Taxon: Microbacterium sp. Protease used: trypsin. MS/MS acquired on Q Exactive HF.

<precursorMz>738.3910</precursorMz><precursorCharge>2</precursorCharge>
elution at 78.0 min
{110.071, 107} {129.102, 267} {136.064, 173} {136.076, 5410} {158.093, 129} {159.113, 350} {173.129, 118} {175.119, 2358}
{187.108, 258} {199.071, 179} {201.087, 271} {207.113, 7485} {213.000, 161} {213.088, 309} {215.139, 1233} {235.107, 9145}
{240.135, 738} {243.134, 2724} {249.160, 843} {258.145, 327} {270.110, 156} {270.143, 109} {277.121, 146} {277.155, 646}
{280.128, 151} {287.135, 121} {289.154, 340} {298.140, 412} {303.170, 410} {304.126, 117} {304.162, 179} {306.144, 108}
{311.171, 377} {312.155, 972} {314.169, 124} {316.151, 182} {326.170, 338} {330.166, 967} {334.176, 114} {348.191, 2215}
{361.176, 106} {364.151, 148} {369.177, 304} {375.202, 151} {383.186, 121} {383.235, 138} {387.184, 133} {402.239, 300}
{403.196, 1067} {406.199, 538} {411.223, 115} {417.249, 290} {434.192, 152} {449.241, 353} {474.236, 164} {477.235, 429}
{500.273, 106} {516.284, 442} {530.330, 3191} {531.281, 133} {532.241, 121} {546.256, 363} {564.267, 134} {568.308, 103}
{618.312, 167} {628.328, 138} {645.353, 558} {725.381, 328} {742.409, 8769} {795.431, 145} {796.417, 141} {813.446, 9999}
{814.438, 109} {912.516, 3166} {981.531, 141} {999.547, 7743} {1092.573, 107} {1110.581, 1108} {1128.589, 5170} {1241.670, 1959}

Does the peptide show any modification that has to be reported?
No, none to report.

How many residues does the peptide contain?
Residue count: 13.

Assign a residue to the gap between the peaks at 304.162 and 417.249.
It works out to 113.087, which fits leucine or isoleucine (L/I) (residue mass 113.084).

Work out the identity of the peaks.
ion	m/z
immonium Y	136.076
y1-NH3	158.093
internal-SV-CO	159.113
y1	175.119
internal-SV	187.108
a2	207.113
internal-PD	213.088
internal-LE-CO	215.139
b2	235.107
internal-SVA-H2O	240.135
internal-LE	243.134
internal-YL-CO	249.160
internal-SVA	258.145
internal-YL	277.155
y2-NH3	287.135
internal-ESV-H2O	298.140
y2	304.162
internal-LES-H2O	312.155
internal-ESV	316.151
internal-PDL	326.170
internal-LES	330.166
b3	348.191
internal-ESVA	387.184
internal-YLE	406.199
y3	417.249
a4	449.241
b4	477.235
y9++	500.273
y4	530.330
b5-H2O	546.256
b5	564.267
y5-NH3	628.328
y5	645.353
y6-NH3	725.381
y6	742.409
y7-H2O	795.431
y7-NH3	796.417
y7	813.446
y8	912.516
y9-H2O	981.531
y9	999.547
y10-H2O	1110.581
y10	1128.589
y11	1241.670

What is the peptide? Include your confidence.
AYLESVAPDLLER
Est. probability: 99%

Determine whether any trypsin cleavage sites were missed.
Missed sites: 0.